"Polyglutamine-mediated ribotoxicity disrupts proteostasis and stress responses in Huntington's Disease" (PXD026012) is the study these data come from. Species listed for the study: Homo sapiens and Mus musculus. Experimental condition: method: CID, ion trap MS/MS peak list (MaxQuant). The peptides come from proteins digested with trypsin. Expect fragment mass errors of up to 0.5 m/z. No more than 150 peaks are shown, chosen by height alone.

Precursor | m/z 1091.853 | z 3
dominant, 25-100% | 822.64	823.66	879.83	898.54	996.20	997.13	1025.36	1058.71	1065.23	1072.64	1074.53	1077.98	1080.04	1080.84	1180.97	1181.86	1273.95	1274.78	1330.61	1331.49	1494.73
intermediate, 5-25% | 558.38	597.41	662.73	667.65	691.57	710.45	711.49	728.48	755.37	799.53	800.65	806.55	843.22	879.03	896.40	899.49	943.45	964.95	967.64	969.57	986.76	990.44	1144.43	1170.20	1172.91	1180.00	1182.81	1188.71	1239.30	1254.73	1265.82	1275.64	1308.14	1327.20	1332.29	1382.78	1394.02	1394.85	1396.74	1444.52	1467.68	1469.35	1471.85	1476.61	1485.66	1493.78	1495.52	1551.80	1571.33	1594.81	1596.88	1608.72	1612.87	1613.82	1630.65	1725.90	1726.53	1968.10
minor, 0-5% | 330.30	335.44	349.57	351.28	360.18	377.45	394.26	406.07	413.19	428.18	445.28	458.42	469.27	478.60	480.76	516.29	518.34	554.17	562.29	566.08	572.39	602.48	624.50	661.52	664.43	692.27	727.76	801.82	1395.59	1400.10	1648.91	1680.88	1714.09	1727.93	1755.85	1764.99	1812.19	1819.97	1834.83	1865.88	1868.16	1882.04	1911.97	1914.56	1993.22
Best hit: not identified
Measured neutral mass: 3272.537 Da